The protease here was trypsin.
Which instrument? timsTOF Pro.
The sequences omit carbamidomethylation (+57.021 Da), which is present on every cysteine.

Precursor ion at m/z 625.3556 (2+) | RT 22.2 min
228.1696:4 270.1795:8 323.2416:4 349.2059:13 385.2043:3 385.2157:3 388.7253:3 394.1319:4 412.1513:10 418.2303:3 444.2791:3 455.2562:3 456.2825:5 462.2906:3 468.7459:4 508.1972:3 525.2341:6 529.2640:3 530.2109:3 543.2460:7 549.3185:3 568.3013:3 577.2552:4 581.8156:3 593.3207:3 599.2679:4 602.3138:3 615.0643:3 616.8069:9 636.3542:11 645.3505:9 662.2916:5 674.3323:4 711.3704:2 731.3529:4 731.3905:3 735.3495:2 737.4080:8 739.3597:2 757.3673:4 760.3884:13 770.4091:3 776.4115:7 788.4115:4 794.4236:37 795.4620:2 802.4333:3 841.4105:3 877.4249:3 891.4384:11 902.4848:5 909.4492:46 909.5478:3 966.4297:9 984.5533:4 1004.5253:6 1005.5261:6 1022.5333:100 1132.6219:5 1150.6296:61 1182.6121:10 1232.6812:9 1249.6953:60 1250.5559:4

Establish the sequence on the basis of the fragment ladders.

The 2+ precursor at m/z 625.3556 corresponds to a neutral mass of 1248.697 Da.

y ions in order from the C-terminus, measured from water plus a proton (19.018):
y ion 349.2059: +330.1881 = unidentified residues
y ion 462.2906: +113.0847 = L/I
y ion 549.3185: +87.0279 = S
y ion 636.3542: +87.0357 = S
y ion 737.4080: +101.0538 = T
y ion 794.4236: +57.0156 = G
y ion 909.4492: +115.0256 = D
y ion 1022.5333: +113.0841 = L/I
y ion 1150.6296: +128.0963 = K
From the end of the y ladder to the whole peptide (MH+): 99.07 = V

b-ion series, N-terminus onward, starting at 1.007 (a proton):
b2 228.1696: +227.1623 = a gap that may be K + V (this step gives no order)
b4 456.2825: +228.1129 = a gap that may be D + L/I, or E + V, or M + P (this step gives no order)
b ion 788.4115: +332.1290 = unidentified residues

Sequence with mass gaps: VKLDGTSSL[330.1881]. L = Leu or Ile.

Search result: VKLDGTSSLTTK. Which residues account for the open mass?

TTK weighs 330.190, for the gap of 330.1881.
The whole peptide comes to 1248.693 Da, against 1248.697 measured.

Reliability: almost certain
Identified fragments: b_2 = 228.1696 | b_3-H2O = 323.2416 | y_3 = 349.2059 | y_4-H2O = 444.2791 | b_4 = 456.2825 | y_4 = 462.2906 | y_5 = 549.3185 | y_6 = 636.3542 | y_7 = 737.4080 | b_8-H2O = 770.4091 | y_8-H2O = 776.4115 | b_8 = 788.4115 | y_8 = 794.4236 | y_9-H2O = 891.4384 | y_9 = 909.4492 | y_10-H2O = 1004.5253 | y_10-H2O iso1 = 1005.5261 | y_10 = 1022.5333 | y_11-H2O = 1132.6219 | y_11 = 1150.6296 | precursor = 1249.6953